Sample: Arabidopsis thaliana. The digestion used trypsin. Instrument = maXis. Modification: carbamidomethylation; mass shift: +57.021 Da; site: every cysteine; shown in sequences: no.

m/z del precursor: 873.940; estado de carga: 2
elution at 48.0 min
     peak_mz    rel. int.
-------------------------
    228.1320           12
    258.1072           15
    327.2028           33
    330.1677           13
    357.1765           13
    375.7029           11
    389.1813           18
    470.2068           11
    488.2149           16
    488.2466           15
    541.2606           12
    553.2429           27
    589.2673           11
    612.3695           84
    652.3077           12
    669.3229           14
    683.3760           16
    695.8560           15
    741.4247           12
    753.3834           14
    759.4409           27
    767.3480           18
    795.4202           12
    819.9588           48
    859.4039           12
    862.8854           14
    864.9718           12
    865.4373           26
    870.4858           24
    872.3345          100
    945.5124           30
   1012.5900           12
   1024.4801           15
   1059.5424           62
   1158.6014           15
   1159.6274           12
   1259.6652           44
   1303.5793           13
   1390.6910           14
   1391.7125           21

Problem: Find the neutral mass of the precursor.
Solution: It is 1745.865 Da, since (m/z − 1.00728) × 2 gives that value.

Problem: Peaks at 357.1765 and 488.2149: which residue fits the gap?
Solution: It works out to 131.0384, which fits methionine (M) (residue mass 131.0405).

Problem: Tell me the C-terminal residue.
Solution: Residue: lysine (K).

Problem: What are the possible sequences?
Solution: EGAVMTVNGEFPGPTIK - almost certain

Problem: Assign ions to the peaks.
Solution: internal-GAV at 228.1320 | b_3+ at 258.1072 | b_4+ at 357.1765 | b_5-H2O+ at 470.2068 | b_5+ at 488.2149 | b_6+ at 589.2673 | y_6+ at 612.3695 | y_13++ at 695.8560 | y_7-H2O+ at 741.4247 | y_7+ at 759.4409 | b_9+ at 859.4039 | precursor-NH3++ at 865.4373 | y_8-H2O+ at 870.4858 | y_9+ at 945.5124 | y_10+ at 1059.5424 | y_11+ at 1158.6014 | y_12+ at 1259.6652 | y_13+ at 1390.6910

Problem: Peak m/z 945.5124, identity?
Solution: Assignment for m/z 945.5124: y_9+, i.e. the last 9 residues (GEFPGPTIK), charge 1+.

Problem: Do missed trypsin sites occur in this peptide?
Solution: No missed sites.